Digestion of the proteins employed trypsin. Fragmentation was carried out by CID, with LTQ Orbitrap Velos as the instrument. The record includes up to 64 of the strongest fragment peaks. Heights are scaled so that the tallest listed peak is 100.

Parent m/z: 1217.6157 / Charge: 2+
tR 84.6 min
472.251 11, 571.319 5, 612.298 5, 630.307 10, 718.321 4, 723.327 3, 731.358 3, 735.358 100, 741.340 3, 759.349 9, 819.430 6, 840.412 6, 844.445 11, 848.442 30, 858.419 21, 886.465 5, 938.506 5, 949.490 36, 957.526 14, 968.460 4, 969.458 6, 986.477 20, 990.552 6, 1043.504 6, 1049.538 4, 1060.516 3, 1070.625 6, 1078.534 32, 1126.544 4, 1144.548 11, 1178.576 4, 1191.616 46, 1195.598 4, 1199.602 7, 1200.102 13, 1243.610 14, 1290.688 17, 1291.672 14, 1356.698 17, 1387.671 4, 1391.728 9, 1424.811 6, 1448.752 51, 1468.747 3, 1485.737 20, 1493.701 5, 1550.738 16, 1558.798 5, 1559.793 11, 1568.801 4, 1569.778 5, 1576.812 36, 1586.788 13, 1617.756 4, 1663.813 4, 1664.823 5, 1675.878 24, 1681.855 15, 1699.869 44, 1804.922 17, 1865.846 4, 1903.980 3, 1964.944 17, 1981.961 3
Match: GKEDTVEVQGTVLETLPNAMFR (0.99)
Mods: none
Formula: C105H172N28O36S
Precursor mass error: -1.7 ppm
Backbone bonds with an ion: 12 of 21
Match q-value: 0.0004
Observed mass: 2433.217 Da
Assigned peaks: b_6-18 = 612.298; b_6 = 630.307; a_7 = 731.358; y_6 = 735.358; b_7-18 = 741.340; b_7 = 759.349; b_8-18 = 840.412; y_7 = 848.442; b_8 = 858.419; y_8 = 949.490; b_9-18 = 968.460; b_9-17 = 969.458; b_9 = 986.477; b_10 = 1043.504; y_9-18 = 1060.516; y_9 = 1078.534; b_11-18 = 1126.544; b_11 = 1144.548; y_10 = 1191.616; b_12 = 1243.610; y_11 = 1290.688; b_13 = 1356.698; y_12 = 1391.728; y_13 = 1448.752; b_14 = 1485.737; y_14-18 = 1558.798; y_14-17 = 1559.793; y_14 = 1576.812; b_15 = 1586.788; y_15 = 1675.878; b_16-18 = 1681.855; b_16 = 1699.869; y_16 = 1804.922; y_17 = 1903.980